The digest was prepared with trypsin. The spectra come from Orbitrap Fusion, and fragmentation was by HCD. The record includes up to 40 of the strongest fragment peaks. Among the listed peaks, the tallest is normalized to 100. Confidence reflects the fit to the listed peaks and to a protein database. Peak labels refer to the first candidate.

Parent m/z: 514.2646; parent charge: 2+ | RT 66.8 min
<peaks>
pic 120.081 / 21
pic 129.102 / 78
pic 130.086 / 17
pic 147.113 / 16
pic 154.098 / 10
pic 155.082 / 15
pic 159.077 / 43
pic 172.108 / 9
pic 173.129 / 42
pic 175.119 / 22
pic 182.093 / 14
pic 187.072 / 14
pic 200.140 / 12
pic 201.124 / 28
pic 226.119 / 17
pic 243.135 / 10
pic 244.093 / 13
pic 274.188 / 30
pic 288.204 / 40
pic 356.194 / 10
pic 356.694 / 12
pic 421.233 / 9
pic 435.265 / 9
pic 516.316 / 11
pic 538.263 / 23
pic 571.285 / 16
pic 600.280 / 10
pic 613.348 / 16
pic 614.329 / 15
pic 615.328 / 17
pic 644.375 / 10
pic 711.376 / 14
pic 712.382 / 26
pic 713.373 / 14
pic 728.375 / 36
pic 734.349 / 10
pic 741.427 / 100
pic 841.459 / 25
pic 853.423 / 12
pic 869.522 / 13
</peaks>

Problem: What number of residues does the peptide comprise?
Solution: It has 8 residues.

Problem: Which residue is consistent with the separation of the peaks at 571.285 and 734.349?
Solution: Gap 163.064: tyrosine (Y), residue mass 163.063.

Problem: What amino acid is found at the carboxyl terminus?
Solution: Lysine, symbol K.

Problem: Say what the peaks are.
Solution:
| m/z | ion |
|---|---|
| 147.113 | y1 +K |
| 613.348 | y4 +RYF |
| 728.375 | y5 +D |
| 841.459 | y6 +I |
| 421.233 | y6++ |
| 187.072 | b2 +DA |
| 571.285 | b5 +IDR |
| 734.349 | b6 +Y |
| 129.102 | y1-H2O |
| 130.086 | y1-NH3 |
| 159.077 | a2 |
| 120.081 | imm(F) |

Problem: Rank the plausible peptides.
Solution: DAIDRYFK
Confidence: 99%
Probable co-eluting peptide: QALENIKPQIEVR [z=3] - y1 175.119, y2 274.188, y4 516.316, y5 644.375, y6 741.427, y7 869.522